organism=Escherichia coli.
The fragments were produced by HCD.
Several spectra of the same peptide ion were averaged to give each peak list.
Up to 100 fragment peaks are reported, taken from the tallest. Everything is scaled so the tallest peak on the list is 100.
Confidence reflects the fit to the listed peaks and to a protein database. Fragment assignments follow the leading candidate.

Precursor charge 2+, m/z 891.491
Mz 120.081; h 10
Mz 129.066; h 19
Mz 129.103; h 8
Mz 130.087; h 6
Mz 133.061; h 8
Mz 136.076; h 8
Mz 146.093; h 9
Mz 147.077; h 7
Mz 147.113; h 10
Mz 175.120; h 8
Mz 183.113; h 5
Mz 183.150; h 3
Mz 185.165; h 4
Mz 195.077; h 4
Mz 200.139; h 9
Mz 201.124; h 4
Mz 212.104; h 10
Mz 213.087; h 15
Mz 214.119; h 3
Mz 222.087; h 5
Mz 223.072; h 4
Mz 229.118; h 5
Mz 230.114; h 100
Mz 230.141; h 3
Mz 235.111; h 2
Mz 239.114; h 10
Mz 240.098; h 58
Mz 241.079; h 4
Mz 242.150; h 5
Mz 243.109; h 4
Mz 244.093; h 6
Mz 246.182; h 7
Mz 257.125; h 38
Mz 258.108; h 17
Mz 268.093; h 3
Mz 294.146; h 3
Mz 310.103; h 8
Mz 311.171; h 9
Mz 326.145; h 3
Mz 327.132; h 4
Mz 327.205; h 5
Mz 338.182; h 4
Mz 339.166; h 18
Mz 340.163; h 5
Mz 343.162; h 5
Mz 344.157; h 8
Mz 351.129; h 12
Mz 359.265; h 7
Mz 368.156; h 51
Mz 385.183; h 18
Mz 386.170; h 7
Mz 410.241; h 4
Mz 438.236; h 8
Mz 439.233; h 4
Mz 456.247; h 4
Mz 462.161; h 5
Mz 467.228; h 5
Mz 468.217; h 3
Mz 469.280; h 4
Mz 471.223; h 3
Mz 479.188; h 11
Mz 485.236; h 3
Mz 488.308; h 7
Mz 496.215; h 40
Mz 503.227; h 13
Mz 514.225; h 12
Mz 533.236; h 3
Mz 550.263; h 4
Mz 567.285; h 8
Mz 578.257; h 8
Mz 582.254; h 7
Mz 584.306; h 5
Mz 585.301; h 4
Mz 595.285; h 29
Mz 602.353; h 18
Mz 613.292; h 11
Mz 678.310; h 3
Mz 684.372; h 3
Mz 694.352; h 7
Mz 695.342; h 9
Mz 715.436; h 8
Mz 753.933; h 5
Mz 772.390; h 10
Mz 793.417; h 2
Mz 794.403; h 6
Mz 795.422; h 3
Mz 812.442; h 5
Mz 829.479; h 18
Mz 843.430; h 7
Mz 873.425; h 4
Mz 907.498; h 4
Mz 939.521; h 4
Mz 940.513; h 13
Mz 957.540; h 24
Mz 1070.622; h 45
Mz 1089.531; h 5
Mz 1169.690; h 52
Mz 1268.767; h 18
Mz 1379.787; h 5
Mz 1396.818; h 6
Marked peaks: 147.113 = y1, 246.182 = y2, 359.265 = y3, 488.308 = y4, 602.353 = y5, 715.436 = y6, 829.479 = y7, 957.540 = y8, 1070.622 = y9, 1169.690 = y10, 1268.767 = y11, 1396.818 = y12, 258.108 = b2, 386.170 = b3, 514.225 = b4, 613.292 = b5, 129.103 = y1-H2O, 130.087 = y1-NH3, 939.521 = y8-H2O, 940.513 = y8-NH3, 1379.787 = y12-NH3, 753.933 = y13-H2O++, 240.098 = b2-H2O, 241.079 = b2-NH3, 368.156 = b3-H2O, 496.215 = b4-H2O, 595.285 = b5-H2O, 694.352 = b6-H2O, 695.342 = b6-NH3, 230.114 = a2, 585.301 = a5, 242.150 = int IQ, 243.109 = int QN, 244.093 = int NE, 257.125 = int QQ, 327.205 = int QVV, 385.183 = int QQQ, 456.247 = int NELV, 469.280 = int IQNI, 471.223 = int NINE
Suggested sequence: EQQQVVIQNINELVK, probability 99%
PTMs: none
Chemical formula: C77H132N22O26
Calculated monoisotopic mass: 1780.9683 Da
Intensity explained: 65%
Taxon: Escherichia coli
Stretches of unproven order: E1-Q2